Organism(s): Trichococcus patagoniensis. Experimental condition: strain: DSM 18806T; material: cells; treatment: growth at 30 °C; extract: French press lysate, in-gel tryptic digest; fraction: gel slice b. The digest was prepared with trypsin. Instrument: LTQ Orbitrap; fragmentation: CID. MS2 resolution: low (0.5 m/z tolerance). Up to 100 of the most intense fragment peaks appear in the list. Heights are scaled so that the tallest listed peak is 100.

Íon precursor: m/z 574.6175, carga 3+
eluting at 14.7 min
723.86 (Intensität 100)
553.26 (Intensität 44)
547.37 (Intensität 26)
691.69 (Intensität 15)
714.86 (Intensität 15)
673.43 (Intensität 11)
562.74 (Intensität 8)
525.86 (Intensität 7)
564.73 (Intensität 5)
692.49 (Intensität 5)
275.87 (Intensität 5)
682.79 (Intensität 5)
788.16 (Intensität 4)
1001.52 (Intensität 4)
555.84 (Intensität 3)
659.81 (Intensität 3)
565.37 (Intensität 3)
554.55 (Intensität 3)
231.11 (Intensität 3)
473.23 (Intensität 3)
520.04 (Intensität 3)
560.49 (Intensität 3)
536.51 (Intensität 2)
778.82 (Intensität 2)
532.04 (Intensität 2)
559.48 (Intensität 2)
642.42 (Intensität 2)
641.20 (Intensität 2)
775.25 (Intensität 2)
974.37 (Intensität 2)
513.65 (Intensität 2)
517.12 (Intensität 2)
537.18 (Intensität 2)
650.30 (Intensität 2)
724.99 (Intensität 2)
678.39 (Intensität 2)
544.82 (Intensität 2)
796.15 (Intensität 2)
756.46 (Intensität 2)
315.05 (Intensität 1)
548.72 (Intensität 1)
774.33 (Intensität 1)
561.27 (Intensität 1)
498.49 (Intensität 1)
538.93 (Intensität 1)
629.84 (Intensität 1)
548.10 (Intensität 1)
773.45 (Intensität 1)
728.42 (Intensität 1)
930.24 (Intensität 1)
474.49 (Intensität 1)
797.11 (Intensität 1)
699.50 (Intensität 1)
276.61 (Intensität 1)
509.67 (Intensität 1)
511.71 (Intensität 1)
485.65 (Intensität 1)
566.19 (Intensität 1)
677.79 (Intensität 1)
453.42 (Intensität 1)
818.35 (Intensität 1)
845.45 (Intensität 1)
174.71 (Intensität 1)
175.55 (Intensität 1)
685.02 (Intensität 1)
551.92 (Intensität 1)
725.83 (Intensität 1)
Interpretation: FKTYRGM[Oxidation]GSLAAM[Oxidation]EK
Certainty: 0.99
Also possible: n/a
Calculated monoisotopic mass: 1720.8277 Da | Explained intensity: 37% | From protein: Inosine-5'-monophosphate dehydrogenase (guaB, A0A2T5IIF9) | Taxon: Trichococcus patagoniensis | Precursor neutral mass: 1720.831 Da
Interpreted peaks: 673.43 = y12^2 | 641.20 = b12-18^2 | 714.86 = b13-18^2 or y13-18^2 | 723.86 = y13^2 or b13^2